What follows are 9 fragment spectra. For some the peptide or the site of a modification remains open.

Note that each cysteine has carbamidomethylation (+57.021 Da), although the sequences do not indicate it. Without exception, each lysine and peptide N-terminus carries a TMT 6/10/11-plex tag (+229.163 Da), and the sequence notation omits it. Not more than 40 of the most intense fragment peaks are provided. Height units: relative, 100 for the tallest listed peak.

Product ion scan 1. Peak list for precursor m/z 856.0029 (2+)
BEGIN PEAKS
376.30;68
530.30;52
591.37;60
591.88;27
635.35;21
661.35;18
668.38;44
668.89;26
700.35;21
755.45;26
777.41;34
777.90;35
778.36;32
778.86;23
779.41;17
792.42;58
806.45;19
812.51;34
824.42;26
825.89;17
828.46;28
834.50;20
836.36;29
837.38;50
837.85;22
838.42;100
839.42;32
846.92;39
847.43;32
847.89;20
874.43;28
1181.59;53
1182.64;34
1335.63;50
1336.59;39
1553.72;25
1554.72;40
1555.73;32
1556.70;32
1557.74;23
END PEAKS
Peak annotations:
y1 +K	376.30
y6	1181.59
y6++	591.37
b3 +NAD	530.30
b8	1335.63
b8++	668.38
parent-H2O++	846.92
y6 isotope	1182.64
b8 isotope	1336.59
Best hit: NADGYKLDK
Assignment confidence: strong
Mods: only the fixed ones
Error: -0.5 ppm
Neutral mass: 1709.991 Da

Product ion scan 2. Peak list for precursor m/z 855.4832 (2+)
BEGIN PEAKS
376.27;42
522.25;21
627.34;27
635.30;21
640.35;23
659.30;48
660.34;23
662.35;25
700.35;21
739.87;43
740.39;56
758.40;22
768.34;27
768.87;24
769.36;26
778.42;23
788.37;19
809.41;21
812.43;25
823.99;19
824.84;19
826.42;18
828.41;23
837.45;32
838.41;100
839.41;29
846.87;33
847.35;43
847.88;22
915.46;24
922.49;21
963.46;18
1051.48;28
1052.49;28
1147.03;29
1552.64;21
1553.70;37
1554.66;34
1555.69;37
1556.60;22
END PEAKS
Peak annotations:
y1 +K	376.27
y4 +AQS	662.35
y5 +F	809.41
y6 +I	922.49
y7 +E	1051.48
b4	659.30
b5 +E	788.37
parent-H2O++	846.87
parent-NH3++	847.35
b4 isotope	660.34
Best hit: ASRDEIFAQSK
Assignment confidence: very strong
Mods: only the fixed ones
Error: +0.3 ppm
Neutral mass: 1708.952 Da

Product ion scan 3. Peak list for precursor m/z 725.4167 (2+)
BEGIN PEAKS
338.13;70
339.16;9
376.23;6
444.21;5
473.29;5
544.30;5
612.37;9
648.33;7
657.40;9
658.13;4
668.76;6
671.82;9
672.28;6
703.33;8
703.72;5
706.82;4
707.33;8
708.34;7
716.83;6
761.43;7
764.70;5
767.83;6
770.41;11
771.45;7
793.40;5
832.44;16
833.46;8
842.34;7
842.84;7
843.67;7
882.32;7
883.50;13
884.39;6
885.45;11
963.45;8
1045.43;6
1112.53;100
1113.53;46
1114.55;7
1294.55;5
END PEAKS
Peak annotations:
y2 +YR	338.13
y7	793.40
y9 +GI	963.45
b4	544.30
b5 +I	657.40
b6 +L	770.41
b7 +L	883.50
b10 +GGD	1112.53
b6 isotope	771.45
b7 isotope	884.39
b10 isotope	1113.53
Best hit: GSLGILLGGDYR
Assignment confidence: very strong
Mods: only the fixed ones
Error: -0.1 ppm
Neutral mass: 1448.819 Da

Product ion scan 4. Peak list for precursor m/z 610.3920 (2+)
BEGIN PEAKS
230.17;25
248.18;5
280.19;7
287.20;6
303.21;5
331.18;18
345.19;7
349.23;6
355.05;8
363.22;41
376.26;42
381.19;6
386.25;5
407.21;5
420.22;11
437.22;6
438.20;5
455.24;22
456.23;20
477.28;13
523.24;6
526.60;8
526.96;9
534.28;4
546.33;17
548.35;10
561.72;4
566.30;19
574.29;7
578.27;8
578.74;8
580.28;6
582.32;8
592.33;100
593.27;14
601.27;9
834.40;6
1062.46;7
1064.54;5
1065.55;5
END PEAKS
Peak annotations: nothing assigned
Best hit: not identified
Neutral mass: 1218.769 Da

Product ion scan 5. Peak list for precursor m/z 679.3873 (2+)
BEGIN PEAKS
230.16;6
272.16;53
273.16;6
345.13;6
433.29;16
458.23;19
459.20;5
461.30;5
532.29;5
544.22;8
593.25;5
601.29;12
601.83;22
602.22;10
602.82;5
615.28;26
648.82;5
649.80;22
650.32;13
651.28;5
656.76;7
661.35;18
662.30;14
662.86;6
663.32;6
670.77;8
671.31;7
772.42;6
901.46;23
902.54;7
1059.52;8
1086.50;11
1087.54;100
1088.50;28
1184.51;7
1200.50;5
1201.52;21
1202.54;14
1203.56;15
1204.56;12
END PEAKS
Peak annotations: nothing assigned
Best hit: none found
Neutral mass: 1356.760 Da

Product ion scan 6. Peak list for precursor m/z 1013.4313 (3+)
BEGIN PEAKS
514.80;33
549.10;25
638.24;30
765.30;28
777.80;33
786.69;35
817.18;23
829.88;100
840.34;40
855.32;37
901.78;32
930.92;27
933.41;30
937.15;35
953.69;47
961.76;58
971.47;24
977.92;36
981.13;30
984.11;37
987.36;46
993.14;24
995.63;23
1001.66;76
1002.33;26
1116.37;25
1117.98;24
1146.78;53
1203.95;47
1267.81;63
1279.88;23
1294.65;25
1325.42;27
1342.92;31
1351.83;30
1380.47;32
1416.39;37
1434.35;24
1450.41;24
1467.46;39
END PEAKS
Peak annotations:
y9	937.15
y14	1380.47
y15 +S	1467.46
y19++	933.41
y20++ +G	961.76
b8	817.18
b11 +NGQ	1116.37
b15	1434.35
b16++ +H	786.69
b17++ +S	829.88
b19++ +SG	901.78
b21++ +GN	987.36
b25++	1203.95
b26++ +E	1267.81
y15-NH3	1450.41
b10-NH3	971.47
Best hit: GSGGGQGSNGQGSSSHSSGGNQCSGEGQGSR
Assignment confidence: strong
Mods: only the fixed ones
Error: -0.2 ppm
Neutral mass: 3037.272 Da

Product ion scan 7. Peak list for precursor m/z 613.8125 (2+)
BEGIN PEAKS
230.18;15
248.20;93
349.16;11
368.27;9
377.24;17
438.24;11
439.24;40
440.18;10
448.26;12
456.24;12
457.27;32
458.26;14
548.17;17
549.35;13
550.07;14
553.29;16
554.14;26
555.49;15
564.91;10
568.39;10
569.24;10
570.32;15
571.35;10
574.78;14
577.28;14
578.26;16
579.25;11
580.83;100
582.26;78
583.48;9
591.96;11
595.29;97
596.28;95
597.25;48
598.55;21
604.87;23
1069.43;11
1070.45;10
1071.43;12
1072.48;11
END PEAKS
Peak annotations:
y5	578.26
b3-H2O	457.27
parent-H2O++	604.87
Best hit: SASSSTSSQR
Assignment confidence: weak
Neutral mass: 1225.610 Da

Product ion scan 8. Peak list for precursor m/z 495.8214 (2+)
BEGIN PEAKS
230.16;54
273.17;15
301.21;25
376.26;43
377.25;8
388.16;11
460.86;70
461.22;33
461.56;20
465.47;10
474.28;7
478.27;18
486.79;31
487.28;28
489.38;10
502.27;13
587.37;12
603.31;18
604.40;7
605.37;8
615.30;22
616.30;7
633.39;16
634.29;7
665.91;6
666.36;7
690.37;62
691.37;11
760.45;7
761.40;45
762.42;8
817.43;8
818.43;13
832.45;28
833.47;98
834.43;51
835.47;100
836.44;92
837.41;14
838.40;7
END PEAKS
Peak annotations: nothing assigned
Best hit: none found
Neutral mass: 989.628 Da

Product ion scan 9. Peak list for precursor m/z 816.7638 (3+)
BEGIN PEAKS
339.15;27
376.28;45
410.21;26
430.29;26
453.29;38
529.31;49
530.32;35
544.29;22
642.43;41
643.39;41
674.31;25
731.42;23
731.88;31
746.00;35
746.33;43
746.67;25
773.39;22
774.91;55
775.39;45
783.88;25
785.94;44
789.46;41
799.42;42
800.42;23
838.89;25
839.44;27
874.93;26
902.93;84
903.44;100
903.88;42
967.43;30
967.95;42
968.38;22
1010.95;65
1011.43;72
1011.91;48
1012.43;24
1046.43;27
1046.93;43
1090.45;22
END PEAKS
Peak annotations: nothing assigned
Best hit: not identified
Neutral mass: 2447.270 Da

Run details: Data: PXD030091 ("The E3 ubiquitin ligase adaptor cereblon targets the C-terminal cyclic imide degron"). The study's record names Homo sapiens and Bos taurus. The study maps C-terminal cyclic imide post-translational modifications in proteins and tests whether the E3 ligase adaptor cereblon recognises them as degrons. Proteomes of tissues (red blood cells, bovine lens) and human cell lines were profiled by TMT-labelled quantitative proteomics to see how cereblon regulates these modifications globally. Conditions of this sample: strain: HEK293T; material: cells. Enzymatic digestion was performed using trypsin. Note that the data were acquired on Orbitrap Fusion Lumos with CID fragmentation. Fragment m/z values are accurate only to about 0.5.